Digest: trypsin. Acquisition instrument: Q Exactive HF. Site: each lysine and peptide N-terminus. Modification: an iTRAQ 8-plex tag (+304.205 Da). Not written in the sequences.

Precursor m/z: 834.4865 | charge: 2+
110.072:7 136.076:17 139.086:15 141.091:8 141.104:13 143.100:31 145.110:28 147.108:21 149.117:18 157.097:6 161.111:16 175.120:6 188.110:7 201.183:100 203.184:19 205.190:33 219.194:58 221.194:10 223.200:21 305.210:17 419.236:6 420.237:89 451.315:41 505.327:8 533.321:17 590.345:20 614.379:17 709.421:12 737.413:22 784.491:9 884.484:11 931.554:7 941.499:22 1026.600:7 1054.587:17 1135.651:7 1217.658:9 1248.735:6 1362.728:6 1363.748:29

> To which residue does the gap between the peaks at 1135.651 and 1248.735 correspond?
The two peaks differ by 113.084; this matches leucine or isoleucine (L/I), residue mass 113.084.

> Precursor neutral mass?
The value is 1666.958 Da, the product of (m/z − 1.00728) and 2.

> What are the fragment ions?
451.32 [y1+ +K] | 614.38 [y2+ +Y] | 784.49 [y4+ +GL] | 931.55 [y5+ +F] | 1135.65 [y7+ +GF] | 1248.74 [y8+ +L] | 420.24 [b1+ +D] | 533.32 [b2+ +L] | 590.35 [b3+ +G] | 737.41 [b4+ +F] | 884.48 [b5+ +F] | 941.50 [b6+ +G] | 1054.59 [b7+ +L] | 1217.66 [b8+ +Y] | 505.33 [a2+] | 709.42 [a4+] | 136.08 [immonium Y] | 305.21 [intact tag]

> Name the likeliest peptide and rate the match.
DLGFFGLYK
Confidence in the match: 0.99

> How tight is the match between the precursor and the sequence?
The deviation from the calculated m/z of 834.4845 is +2.4 ppm.

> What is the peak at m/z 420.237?
The ion at m/z 420.237 is b1+, corresponding to the first residue (D), charge 1+.

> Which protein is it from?
Solute carrier family 25 member 12 (A0A3Q1G2I8), residues 475 to 483 (other genes whose proteins hold it: 3).